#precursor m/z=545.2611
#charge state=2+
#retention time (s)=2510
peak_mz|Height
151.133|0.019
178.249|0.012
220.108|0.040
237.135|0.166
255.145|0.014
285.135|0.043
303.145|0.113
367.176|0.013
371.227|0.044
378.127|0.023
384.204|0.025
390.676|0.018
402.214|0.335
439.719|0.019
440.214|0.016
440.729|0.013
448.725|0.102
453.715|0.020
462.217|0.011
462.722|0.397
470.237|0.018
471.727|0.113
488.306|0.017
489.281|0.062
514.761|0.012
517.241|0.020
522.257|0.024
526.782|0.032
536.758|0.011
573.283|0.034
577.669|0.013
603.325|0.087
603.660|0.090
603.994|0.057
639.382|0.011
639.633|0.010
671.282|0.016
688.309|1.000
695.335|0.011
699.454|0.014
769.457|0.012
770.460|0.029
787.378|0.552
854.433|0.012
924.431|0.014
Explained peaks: y2 at 303.15 | y3 at 402.21 | y4 at 517.24 | b5 at 573.28 | b6 at 688.31 | b7 at 787.38 | b8 at 924.43 | b8^2 at 462.72 | y2-18 at 285.14 | y3-18 at 384.20 | b6-17 at 671.28 | b8-18^2 at 453.72 | internal-VH at 237.14
Suggested sequence: REMGVDVHF
Certainty: 99%
Modifications: none
Elemental formula: C47H72N14O14S
Bonds covered: 4 of 8
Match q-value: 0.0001
Organism: Homo sapiens
Observed mass: 1088.508 Da

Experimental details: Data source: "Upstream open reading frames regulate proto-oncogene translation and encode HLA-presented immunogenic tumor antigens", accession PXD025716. The sample is from Homo sapiens. The peptides went into the measurement without being digested by a protease. Dissociation method: CID.